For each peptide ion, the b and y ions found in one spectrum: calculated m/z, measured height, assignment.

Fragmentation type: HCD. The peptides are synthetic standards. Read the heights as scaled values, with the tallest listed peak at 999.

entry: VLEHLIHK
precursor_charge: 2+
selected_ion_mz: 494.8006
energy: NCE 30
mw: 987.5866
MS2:
147.113 999 <y1>
213.160 340 <b2>
240.134 119 <b4^2+>
284.172 292 <y2>
324.203 117 <y5^2+>
388.724 188 <y6^2+>
397.256 86 <y3>
445.266 307 <y7^2+>
479.261 187 <b4>
647.399 209 <y5>
705.429 123 <b6>
776.441 407 <y6>
842.488 116 <b7>
889.525 92 <y7>

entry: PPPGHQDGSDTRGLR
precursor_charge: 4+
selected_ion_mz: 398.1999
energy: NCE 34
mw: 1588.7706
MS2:
175.119 112 <y1>
195.113 28 <b2>
243.627 8 <b5^2+>
251.166 8 <y4^2+>
288.203 7 <y2>
301.690 999 <y5^2+>
345.224 85 <y3>
349.187 31 <b4>
359.204 18 <y6^2+>
365.169 8 <b7^2+>
402.720 7 <y7^2+>
414.538 63 <y11^3+>
431.230 191 <y8^2+>
433.545 36 <y12^3+>
465.896 103 <y13^3+>
486.246 31 <b5>
488.744 96 <y9^2+>
498.247 47 <y14^3+>
552.773 131 <y10^2+>
602.373 28 <y5>
621.303 53 <y11^2+>
649.813 103 <y12^2+>
698.340 104 <y13^2+>
786.353 7 <b8>
861.454 15 <y8>

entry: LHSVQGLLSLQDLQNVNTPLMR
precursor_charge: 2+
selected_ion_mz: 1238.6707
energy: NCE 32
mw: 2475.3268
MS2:
175.119 173 <y1>
251.150 999 <b2>
306.159 79 <y2>
338.182 484 <b3>
419.243 297 <y3>
437.251 190 <b4>
516.296 581 <y4>
565.309 216 <b5>
617.344 145 <y5>
622.331 256 <b6>
731.387 379 <y6>
735.415 377 <b7>
830.455 194 <y7>
848.499 352 <b8>
935.531 152 <b9>
944.498 235 <y8>
1072.557 250 <y9>
1176.674 55 <b11>
1185.641 358 <y10>
1291.700 122 <b12>
1300.668 285 <y11>
1404.785 68 <b13>
1428.726 404 <y12>
1541.810 291 <y13>
1628.842 525 <y14>
1741.927 410 <y15>
1745.954 60 <b16>
1855.011 78 <y16>
1912.032 257 <y17>

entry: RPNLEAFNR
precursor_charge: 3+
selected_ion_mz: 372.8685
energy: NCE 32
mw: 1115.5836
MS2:
175.119 999 <y1>
254.161 439 <b2>
289.162 293 <y2>
368.204 890 <b3>
436.230 398 <y3>
481.288 455 <b4>
507.267 888 <y4>
610.331 181 <b5>
636.310 153 <y5>

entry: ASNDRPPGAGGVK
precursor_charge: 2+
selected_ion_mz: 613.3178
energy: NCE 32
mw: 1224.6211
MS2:
147.113 870 <y1>
159.076 74 <b2>
246.181 78 <y2>
303.203 108 <y3>
360.224 214 <y4>
388.146 82 <b4>
419.748 567 <y9^2+>
462.220 91 <b10^2+>
490.731 264 <b11^2+>
534.283 301 <y11^2+>
544.247 435 <b5>
577.799 260 <y12^2+>
682.388 730 <y8>
866.411 274 <b9>
923.433 263 <b10>
980.454 999 <b11>
1067.559 87 <y11>
1079.523 886 <b12>

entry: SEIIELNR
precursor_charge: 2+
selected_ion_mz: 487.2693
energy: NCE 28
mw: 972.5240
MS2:
175.119 62 <y1>
217.082 796 <b2>
289.162 59 <y2>
322.690 30 <y5^2+>
330.166 296 <b3>
379.232 105 <y6^2+>
402.246 193 <y3>
443.250 27 <b4>
531.289 721 <y4>
572.293 10 <b5>
644.373 999 <y5>
757.457 681 <y6>

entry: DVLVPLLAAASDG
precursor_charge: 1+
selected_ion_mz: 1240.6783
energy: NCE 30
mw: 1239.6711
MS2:
215.103 337 <b2>
328.187 999 <b3>
349.135 45 <y4>
420.173 42 <y5>
427.255 301 <b4>
491.210 40 <y6>
524.308 61 <b5>
604.294 73 <y7>
637.392 68 <b6>
750.476 91 <b7>
814.430 383 <y9>
821.513 119 <b8>
892.550 107 <b9>
913.499 33 <y10>
963.587 42 <b10>

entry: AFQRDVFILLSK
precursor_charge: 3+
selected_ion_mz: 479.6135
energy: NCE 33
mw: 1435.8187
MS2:
147.113 242 <y1>
219.113 149 <b2>
230.660 26 <y4^2+>
234.145 999 <y2>
252.140 7 <b4^2+>
287.202 9 <y5^2+>
347.229 668 <y3>
359.188 51 <b6^2+>
360.736 18 <y6^2+>
432.722 10 <b7^2+>
460.313 859 <y4>
503.272 33 <b4>
545.835 77 <y9^2+>
573.397 516 <y5>
609.864 677 <y10^2+>
618.299 558 <b5>
683.398 236 <y11^2+>
717.368 691 <b6>
720.465 311 <y6>
819.534 7 <y7>
864.436 662 <b7>
934.561 23 <y8>
977.520 134 <b8>
1090.604 43 <b9>

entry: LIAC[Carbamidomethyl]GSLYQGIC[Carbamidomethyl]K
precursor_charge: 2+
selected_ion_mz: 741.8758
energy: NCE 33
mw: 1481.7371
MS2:
147.113 81 <y1>
227.175 999 <b2>
298.213 228 <b3>
307.143 659 <y2>
420.228 82 <y3>
458.243 25 <b4>
477.249 595 <y4>
513.258 4 <y9^2+>
515.265 10 <b5>
593.273 94 <y10^2+>
602.297 34 <b6>
605.308 287 <y5>
628.792 29 <y11^2+>
685.334 4 <y12^2+>
715.381 14 <b7>
768.371 493 <y6>
878.444 7 <b8>
881.455 193 <y7>
968.487 183 <y8>
1025.508 595 <y9>
1063.524 13 <b10>
1176.608 3 <b11>
1185.539 300 <y10>
1256.576 645 <y11>
1369.660 19 <y12>

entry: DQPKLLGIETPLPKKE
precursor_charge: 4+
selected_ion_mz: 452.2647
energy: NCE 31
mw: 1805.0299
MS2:
148.060 105 <y1>
244.093 452 <b2>
251.155 71 <y4^2+>
276.155 251 <y2>
291.666 15 <b5^2+>
307.697 10 <y5^2+>
352.210 23 <y9^3+>
356.224 413 <y6^2+>
406.747 218 <y7^2+>
469.241 25 <b4>
471.269 163 <y8^2+>
489.304 19 <y13^3+>
497.782 22 <b9^2+>
501.303 999 <y4>
521.655 238 <y14^3+>
527.811 48 <y9^2+>
548.306 29 <b10^2+>
556.322 244 <y10^2+>
582.325 189 <b5>
612.864 84 <y11^2+>
614.387 93 <y5>
669.406 101 <y12^2+>
695.409 23 <b6>
711.440 650 <y6>
733.453 61 <y13^2+>
812.488 162 <y7>
941.530 98 <y8>
1111.636 45 <y10>
1224.720 10 <y11>